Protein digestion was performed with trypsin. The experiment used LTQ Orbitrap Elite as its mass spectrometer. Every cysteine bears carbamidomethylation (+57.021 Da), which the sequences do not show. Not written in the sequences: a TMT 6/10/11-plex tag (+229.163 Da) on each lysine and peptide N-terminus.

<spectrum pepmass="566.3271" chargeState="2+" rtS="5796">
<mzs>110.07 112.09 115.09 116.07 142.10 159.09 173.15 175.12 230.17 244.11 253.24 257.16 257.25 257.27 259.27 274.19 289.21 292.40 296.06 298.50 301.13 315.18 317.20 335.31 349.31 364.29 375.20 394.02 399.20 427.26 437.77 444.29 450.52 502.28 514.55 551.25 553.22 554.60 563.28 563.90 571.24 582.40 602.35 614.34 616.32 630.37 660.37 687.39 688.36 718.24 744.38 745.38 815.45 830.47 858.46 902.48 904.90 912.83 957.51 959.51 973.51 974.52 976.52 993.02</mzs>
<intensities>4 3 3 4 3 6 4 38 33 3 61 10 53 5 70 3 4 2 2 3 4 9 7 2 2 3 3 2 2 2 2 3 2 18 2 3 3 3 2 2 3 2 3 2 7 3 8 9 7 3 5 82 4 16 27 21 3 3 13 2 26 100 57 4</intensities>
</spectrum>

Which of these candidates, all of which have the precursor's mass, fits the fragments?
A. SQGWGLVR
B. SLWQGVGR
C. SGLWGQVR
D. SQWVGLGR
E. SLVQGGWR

A, namely SQGWGLVR.

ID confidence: 99%
Marked peaks:
112.09	imm. R-NH3
159.09	imm. W
175.12	y1
230.17	tag ion
257.16	y2-NH3
274.19	y2
289.21	a1
301.13	int(GWG)
317.20	b1
427.26	y4-NH3
444.29	y4
502.28	b3
630.37	y5
660.37	a4
687.39	y6
688.36	b4
745.38	b5
815.45	y7
830.47	a6
858.46	b6